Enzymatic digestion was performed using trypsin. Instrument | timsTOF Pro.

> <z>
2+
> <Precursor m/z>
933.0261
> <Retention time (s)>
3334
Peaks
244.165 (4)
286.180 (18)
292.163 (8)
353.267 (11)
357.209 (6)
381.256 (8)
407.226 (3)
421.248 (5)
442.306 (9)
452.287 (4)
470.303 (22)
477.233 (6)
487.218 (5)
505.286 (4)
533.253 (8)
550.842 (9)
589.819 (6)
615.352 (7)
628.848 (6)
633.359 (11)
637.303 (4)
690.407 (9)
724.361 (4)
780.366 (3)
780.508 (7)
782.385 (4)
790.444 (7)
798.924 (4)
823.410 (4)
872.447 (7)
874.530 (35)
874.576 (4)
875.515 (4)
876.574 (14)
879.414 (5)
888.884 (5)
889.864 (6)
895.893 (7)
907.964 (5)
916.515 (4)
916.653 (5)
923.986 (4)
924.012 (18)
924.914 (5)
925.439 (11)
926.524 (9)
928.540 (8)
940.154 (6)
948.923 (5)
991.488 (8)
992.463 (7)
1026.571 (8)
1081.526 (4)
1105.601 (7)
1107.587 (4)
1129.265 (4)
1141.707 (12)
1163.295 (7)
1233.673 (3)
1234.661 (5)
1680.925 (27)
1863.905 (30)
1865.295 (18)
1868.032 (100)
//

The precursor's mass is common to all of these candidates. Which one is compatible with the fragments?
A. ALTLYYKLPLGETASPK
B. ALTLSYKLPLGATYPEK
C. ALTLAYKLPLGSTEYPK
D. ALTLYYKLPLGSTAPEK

C fits best. Count of matched b and y ions: 4 for A, 4 for B, 10 for C and 3 for D.

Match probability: 99%
Ion assignments: 244.165 [y2] | 286.180 [b3] | 381.256 [b4-18] | 407.226 [y3] | 442.306 [a5] | 452.287 [b5-18] | 470.303 [b5] | 615.352 [b6-18] | 633.359 [b6] | 724.361 [y6] | 790.444 [y14^2] | 874.530 [b8] | 924.012 [precursor-18^2] | 1141.707 [b11] | 1680.925 [y15]